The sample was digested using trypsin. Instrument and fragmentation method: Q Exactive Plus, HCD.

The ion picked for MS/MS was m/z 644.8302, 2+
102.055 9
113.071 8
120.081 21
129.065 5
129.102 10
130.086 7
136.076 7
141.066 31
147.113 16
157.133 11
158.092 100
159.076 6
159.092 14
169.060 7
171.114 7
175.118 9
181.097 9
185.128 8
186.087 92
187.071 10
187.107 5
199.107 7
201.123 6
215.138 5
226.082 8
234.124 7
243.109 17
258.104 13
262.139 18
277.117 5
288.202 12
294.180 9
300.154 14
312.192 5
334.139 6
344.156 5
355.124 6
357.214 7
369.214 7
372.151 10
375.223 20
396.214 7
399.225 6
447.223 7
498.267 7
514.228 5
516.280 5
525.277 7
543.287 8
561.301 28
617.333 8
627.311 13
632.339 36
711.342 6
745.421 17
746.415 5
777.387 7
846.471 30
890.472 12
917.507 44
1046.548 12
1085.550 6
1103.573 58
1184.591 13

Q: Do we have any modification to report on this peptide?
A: No modification to report.

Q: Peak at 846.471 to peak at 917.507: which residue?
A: The peaks are 71.036 apart, matching alanine (A) with residue mass 71.037.

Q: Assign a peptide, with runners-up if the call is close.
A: NAGEATIAWLDK
How sure: 99%

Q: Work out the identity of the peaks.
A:
| m/z | ion |
|---|---|
| 147.113 | y1 |
| 262.139 | y2 |
| 375.223 | y3 |
| 561.301 | y4 |
| 632.339 | y5 |
| 745.421 | y6 |
| 846.471 | y7 |
| 917.507 | y8 |
| 1046.548 | y9 |
| 1103.573 | y10 |
| 186.087 | b2 |
| 243.109 | b3 |
| 372.151 | b4 |
| 129.102 | y1-H2O |
| 130.086 | y1-NH3 |
| 357.214 | y3-H2O |
| 543.287 | y4-H2O |
| 169.060 | b2-NH3 |
| 226.082 | b3-NH3 |
| 355.124 | b4-NH3 |
| 158.092 | a2 |
| 344.156 | a4 |
| 129.065 | int(AG) |
| 157.133 | int(IA-CO) |
| 159.076 | int(GE-CO) |
| 185.128 | int(IA) |
| 187.071 | int(GE) |
| 215.138 | int(TI) |
| 102.055 | E immonium |
| 159.092 | W immonium |

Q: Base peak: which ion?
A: The annotation at m/z 158.092 is a2, which stands for the first 2 residues (NA), charge 1+, minus CO.

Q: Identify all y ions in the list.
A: y1, y2, y3, y4, y5, y6, y7, y8, y9 and y10.

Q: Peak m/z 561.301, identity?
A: The ion y4 gives the peak at m/z 561.301; it corresponds to the last 4 residues (WLDK), charge 1+.

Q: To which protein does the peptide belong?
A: Succinate dehydrogenase [ubiquinone] flavoprotein subunit, mitochondrial (AXG93_4142s1350, A0A176WLL3), residues 488 to 499.